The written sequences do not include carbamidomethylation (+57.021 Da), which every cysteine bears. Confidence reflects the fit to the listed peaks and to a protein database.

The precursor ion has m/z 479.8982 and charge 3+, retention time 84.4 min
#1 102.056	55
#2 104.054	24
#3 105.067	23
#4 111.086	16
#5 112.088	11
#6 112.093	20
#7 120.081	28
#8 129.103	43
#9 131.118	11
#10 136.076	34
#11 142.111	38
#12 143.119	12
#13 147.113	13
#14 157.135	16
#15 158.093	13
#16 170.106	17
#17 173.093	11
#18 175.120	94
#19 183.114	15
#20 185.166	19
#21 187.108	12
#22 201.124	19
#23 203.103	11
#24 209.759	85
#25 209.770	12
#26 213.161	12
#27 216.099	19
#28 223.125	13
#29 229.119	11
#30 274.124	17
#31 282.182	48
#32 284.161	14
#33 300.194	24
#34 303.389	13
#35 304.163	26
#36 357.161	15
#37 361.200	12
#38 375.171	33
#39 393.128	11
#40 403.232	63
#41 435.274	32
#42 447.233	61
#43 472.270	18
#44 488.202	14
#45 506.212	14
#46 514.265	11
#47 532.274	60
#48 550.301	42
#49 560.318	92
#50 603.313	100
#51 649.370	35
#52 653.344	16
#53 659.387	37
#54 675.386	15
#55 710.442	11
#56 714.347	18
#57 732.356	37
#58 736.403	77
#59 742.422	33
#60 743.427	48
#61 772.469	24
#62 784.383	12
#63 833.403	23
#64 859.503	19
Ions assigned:
m/z 102.056: E immonium
m/z 104.054: M immonium
m/z 112.088: R-NH3 immonium
m/z 158.093: y1-NH3
m/z 175.120: y1
m/z 274.124: b2
m/z 304.163: y2
m/z 357.161: b3-H2O
m/z 375.171: b3
m/z 393.128: internal CTM
m/z 403.232: y3
m/z 488.202: b4-H2O
m/z 506.212: b4
m/z 514.265: y4-H2O
m/z 532.274: y4
m/z 603.313: y5
m/z 714.347: y6-H2O
m/z 732.356: y6
m/z 833.403: y7
Sequences that fit:
1. LCTMVTEAEVER	0.99
Modifications: only the fixed ones
Chemical formula: C58H100N16O22S2
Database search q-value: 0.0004
Taxon: Drosophila melanogaster
Stretches of unproven order: L1-C2

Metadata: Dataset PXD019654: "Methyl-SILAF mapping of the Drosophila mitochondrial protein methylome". Source organism: Drosophila melanogaster. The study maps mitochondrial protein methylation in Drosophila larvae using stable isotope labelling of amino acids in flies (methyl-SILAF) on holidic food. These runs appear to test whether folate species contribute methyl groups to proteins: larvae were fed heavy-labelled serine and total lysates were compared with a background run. Protein cleavage by trypsin. The experiment used HCD for fragmentation.